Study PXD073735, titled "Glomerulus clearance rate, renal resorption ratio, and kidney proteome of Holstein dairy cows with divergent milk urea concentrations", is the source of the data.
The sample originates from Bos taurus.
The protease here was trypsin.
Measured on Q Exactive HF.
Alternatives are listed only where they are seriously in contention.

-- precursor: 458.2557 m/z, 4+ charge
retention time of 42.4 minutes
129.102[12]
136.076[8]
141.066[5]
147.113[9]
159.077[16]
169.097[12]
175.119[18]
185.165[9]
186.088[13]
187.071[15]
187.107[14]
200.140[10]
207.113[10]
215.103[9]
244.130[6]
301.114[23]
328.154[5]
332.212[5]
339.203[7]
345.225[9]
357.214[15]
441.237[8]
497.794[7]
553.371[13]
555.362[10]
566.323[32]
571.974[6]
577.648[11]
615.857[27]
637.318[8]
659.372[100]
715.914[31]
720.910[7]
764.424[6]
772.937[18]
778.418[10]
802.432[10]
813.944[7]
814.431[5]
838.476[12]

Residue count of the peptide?
It contains 17 residues.

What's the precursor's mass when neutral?
The expression (m/z − 1.00728) × 4 evaluates to 1828.994 Da.

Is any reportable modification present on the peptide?
Negative.

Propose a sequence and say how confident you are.
VDANISVHRPGEPLGIR
Certainty: high
Lower-ranked matches: none found

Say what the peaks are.
y1+ (175.119); y3+ (345.225); y5+ (555.362); y8+ (838.476); y9++ (497.794); y10++ (566.323); y11++ (615.857); y12++ (659.372); y13++ (715.914); y14++ (772.937); y16+++ (577.648); b2+ (215.103); y14-NH3++ (764.424); a2+ (187.107); int(DA-CO) (159.077); int(AN) (186.088); int(DA) (187.071); int(DAN) (301.114)

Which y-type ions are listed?
y1, y3, y5, y8, y9, y10, y11, y12, y13, y14 and y16.